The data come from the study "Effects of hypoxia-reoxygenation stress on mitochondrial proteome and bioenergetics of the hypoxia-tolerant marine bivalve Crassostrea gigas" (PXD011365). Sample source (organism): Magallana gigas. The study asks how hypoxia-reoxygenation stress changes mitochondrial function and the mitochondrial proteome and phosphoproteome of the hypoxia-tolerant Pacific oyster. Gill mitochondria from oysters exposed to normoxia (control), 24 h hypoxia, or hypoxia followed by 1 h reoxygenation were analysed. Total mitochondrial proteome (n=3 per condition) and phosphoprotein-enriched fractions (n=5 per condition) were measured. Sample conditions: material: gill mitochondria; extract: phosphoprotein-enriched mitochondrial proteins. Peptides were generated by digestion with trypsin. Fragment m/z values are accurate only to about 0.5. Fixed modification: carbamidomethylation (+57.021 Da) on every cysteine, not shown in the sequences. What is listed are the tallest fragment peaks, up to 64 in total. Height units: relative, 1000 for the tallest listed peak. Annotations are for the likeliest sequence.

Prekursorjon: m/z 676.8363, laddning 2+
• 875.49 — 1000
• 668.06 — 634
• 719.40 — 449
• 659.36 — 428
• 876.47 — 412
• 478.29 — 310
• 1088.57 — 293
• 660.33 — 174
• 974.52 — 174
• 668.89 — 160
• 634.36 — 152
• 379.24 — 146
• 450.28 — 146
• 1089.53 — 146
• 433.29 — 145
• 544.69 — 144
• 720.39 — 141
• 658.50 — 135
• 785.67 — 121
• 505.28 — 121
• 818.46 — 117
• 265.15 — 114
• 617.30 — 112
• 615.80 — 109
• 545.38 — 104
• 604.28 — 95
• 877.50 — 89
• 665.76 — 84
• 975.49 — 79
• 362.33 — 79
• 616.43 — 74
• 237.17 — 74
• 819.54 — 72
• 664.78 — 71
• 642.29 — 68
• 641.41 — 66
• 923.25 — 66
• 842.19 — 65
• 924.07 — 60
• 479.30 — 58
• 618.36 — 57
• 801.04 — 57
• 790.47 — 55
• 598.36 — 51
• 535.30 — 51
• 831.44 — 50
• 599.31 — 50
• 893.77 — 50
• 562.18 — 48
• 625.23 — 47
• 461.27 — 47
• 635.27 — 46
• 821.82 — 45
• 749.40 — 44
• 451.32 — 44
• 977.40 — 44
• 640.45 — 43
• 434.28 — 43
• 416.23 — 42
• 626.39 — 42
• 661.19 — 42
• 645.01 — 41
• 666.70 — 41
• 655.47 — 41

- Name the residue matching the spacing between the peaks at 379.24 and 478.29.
  A residue mass of 99.07, that of valine (V), matches the observed gap of 99.05.

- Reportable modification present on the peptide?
  None to report.

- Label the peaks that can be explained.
    505.28 y4
  604.28 y5 +V
  719.40 y6 +D
  818.46 y7 +V
  875.49 y8 +G
  974.52 y9 +V
  1088.57 y10 +N
  265.15 b2 +TY
  379.24 b3 +N
  478.29 b4 +V
  535.30 b5 +G
  634.36 b6 +V
  749.40 b7 +D
  977.40 b9 +VE
  461.27 b4-NH3
  616.43 b6-H2O
  617.30 b6-NH3
  831.44 b8-NH3
  237.17 a2
  450.28 a4
  668.06 precursor-H2O²⁺
  479.30 b4 M+1
  618.36 b6-NH3 M+1
  635.27 b6 M+1
  720.39 y6 M+1
  819.54 y7 M+1
  876.47 y8 M+1
  975.49 y9 M+1
  1089.53 y10 M+1

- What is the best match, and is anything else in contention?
    TYNVGVDVEQTK	0.99

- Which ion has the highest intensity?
  mz=875.49; ion=y8; description=the last 8 residues (GVDVEQTK), charge 1+

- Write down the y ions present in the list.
  y4, y5, y6, y7, y8, y9 and y10.

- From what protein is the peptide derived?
  Wolframin (A0A8W8M9R2), residues 289 to 300.

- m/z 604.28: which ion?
  m/z: 604.28 | Ion: y5 | Description: the last 5 residues (VEQTK), charge 1+